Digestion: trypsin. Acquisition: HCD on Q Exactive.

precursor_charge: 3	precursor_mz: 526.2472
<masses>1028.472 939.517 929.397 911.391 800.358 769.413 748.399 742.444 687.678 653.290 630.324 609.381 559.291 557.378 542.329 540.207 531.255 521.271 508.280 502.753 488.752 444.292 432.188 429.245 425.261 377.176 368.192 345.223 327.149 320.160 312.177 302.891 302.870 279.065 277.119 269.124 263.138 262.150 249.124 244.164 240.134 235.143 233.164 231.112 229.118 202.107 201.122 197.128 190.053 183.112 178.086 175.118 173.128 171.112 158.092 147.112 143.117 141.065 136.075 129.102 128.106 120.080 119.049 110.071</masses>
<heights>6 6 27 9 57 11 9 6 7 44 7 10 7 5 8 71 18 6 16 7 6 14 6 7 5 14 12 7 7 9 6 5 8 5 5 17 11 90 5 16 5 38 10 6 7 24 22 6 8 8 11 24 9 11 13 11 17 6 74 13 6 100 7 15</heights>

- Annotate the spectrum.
  175.118 [y1 +R] | 262.150 [y2 +S] | 377.176 [y3 +D] | 540.207 [y4 +M[+31.9898]] | 653.290 [y5 +I] | 327.149 [y5^2] | 800.358 [y6 +F] | 929.397 [y7 +E] | 1028.472 [y8 +V] | 263.138 [b2 +YV] | 320.160 [b3 +G] | 158.092 [y1-NH3] | 911.391 [y7-H2O] | 531.255 [b6-H2O] | 630.324 [b7-H2O] | 235.143 [a2] | 173.128 [internal-TV-CO] | 183.112 [internal-TV-H2O] | 201.122 [internal-TV] | 229.118 [internal-VE] | 249.124 [internal-EF-CO] | 277.119 [internal-EF] | 279.065 [internal-M[+31.9898]D] | 120.080 [F immonium] | 136.075 [Y immonium]

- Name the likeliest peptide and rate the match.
  YVGAGTVEFIM[+31.9898]DSR
Confidence in the match: 90%

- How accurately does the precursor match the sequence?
  The computed m/z is 526.2486; the error is therefore -2.6 ppm.

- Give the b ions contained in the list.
  b2 and b3.

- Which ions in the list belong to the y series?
  y1, y2, y3, y4, y5, y6, y7 and y8.

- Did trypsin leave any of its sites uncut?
  No, none.